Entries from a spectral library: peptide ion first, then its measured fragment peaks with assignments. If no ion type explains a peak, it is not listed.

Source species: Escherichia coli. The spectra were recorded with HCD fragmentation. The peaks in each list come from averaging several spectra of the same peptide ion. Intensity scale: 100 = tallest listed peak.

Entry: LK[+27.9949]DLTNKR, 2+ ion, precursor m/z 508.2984
mz:158.092 abundance:7 id:y1-NH3 | mz:175.120 abundance:60 id:y1 | mz:270.182 abundance:26 id:b2 | mz:303.216 abundance:6 id:y2 | mz:385.210 abundance:25 id:b3 | mz:417.259 abundance:10 id:y3 | mz:451.757 abundance:16 id:y7++ | mz:518.307 abundance:33 id:y4 |
mz:631.391 abundance:44 id:y5 | mz:729.394 abundance:10 id:y6-NH3 | mz:746.417 abundance:100 id:y6 | mz:902.510 abundance:35 id:y7
Conf.: 98%